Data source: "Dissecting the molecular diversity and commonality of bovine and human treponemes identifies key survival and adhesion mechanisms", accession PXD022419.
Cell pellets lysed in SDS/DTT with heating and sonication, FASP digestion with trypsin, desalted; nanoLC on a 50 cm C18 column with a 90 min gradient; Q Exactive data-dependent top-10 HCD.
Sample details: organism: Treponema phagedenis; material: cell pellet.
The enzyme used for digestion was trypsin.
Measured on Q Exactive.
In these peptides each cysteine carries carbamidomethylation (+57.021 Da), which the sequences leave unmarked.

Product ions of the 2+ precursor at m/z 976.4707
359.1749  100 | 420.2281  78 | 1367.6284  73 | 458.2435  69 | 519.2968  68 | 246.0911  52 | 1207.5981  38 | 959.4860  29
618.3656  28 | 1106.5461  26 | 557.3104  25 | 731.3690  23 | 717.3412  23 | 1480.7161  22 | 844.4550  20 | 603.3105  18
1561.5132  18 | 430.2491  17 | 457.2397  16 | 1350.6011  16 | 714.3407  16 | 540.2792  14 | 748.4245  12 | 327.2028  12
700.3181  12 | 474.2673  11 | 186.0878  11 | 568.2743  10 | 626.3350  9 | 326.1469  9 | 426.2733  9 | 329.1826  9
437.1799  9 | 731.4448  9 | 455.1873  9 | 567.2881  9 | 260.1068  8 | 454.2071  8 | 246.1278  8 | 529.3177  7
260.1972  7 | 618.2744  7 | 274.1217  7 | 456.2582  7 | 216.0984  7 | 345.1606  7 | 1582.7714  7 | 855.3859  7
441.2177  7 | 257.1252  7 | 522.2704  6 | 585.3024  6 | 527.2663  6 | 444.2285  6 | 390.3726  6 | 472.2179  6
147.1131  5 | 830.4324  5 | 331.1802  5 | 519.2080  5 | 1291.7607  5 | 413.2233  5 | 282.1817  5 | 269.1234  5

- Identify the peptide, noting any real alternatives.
  AGGANTLCTFDIQEQQAK (90%)

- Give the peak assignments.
  147.1131 y1, 474.2673 y4, 603.3105 y5, 731.3690 y6, 844.4550 y7, 959.4860 y8, 1106.5461 y9, 1207.5981 y10, 1367.6284 y11, 1480.7161 y12, 186.0878 b3, 257.1252 b4, 472.2179 b6, 585.3024 b7, 329.1826 y3-NH3, 456.2582 y4-H2O, 457.2397 y4-NH3, 714.3407 y6-NH3, 1350.6011 y11-NH3, 454.2071 b6-H2O, 455.1873 b6-NH3, 567.2881 b7-H2O, 568.2743 b7-NH3

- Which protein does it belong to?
  Cytosol non-specific dipeptidase (FUT82_00095, A0AAE6IR28, Treponema phagedenis), residues 181 to 198 (shared; other genes: 1).

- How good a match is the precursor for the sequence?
  Calculated m/z 976.4625 implies an error of +8.3 ppm.

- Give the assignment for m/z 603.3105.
  What appears at m/z 603.3105 is y5, namely the last 5 residues (EQQAK), charge 1+.